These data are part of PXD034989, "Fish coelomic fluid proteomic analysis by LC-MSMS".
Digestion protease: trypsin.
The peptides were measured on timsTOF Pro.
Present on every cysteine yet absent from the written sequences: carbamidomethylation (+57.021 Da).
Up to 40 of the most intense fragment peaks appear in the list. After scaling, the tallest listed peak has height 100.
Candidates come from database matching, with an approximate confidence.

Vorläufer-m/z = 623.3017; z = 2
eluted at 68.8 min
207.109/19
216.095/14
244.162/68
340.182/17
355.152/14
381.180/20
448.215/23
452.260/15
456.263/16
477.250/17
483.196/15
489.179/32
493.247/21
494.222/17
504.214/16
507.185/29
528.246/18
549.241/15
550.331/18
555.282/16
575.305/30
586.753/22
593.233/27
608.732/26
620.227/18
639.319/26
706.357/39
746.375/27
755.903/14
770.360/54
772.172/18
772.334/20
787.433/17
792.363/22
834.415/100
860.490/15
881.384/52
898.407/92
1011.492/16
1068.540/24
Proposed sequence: FSIQMFTM(+15.99)PK (high)
PTMs: oxidation on M8
Chemical formula: C57H88N12O15S2
Calculated mass: 1244.5934 Da
Mass error: -3.6 ppm
Intensity explained: 43%
Order not fixed by the main ion series: F1-S2, F6-M8, P9-K10
Fragment ions:
m/z 834.415: y7-CH4SO
m/z 898.407: y7
m/z 244.162: y2
m/z 770.360: y6
m/z 881.384: y7-NH3
m/z 706.357: y6-CH4SO
m/z 639.319: y5
m/z 207.109: a2
m/z 1011.492: y8